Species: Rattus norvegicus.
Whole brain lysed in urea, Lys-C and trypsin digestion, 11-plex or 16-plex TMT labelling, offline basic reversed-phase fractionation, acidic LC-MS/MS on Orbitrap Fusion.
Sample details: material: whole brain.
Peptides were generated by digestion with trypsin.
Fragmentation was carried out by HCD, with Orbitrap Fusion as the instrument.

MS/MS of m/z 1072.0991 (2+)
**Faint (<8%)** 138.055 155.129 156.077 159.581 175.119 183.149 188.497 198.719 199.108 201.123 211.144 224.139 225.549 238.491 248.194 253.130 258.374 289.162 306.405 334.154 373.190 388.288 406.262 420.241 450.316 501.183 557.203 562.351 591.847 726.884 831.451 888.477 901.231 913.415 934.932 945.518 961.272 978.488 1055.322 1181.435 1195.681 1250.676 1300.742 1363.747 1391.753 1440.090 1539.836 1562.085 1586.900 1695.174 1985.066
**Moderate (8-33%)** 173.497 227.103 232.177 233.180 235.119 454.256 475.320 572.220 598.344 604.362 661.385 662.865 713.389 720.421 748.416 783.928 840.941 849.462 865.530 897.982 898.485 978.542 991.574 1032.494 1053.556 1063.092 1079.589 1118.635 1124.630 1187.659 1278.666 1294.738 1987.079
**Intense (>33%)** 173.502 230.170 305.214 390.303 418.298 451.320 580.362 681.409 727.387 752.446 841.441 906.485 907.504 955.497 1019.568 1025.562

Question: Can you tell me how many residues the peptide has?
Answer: It contains 15 residues.

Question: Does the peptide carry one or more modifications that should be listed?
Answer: Yes. Mods: a TMTpro tag on the N-terminus, carbamidomethylation on C10 and a TMTpro tag on K15.

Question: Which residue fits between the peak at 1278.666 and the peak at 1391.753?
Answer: Measured gap 113.087 versus residue mass 113.084: a match to leucine or isoleucine (L/I).

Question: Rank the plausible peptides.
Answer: [TMTpro]-IGEGSTGIVC[Carbamidomethyl]IATEK[TMTpro] (confidence 0.99)

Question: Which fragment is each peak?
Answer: {"whole tag": 305.214, "int IVC[Carbamidomethyl]": 373.190, "a1+": 390.303, "b1+": 418.298, "y1+": 451.320, "b2+": 475.320, "y2-H2O+": 562.351, "y2+": 580.362, "b3+": 604.362, "b4+": 661.385, "y3+": 681.409, "a5+": 720.421, "b5+": 748.416, "y4+": 752.446, "b6-H2O+": 831.451, "b6+": 849.462, "y5+": 865.530, "b7-H2O+": 888.477, "b7+": 906.485, "a8+": 991.574, "b8+": 1019.568, "y6+": 1025.562, "precursor-H2O++": 1063.092, "b9+": 1118.635, "y7+": 1124.630, "a10+": 1250.676, "b10+": 1278.666, "y9+": 1294.738, "b11+": 1391.753, "y12+": 1539.836}

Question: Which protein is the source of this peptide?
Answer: Serine/threonine-protein kinase PAK 5 (Pak5, D4A280), residues 454 to 468.

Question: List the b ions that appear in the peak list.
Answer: b1, b2, b3, b4, b5, b6, b7, b8, b9, b10 and b11.

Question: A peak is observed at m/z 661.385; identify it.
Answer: What appears at m/z 661.385 is b4+, namely the first 4 residues (IGEG), charge 1+.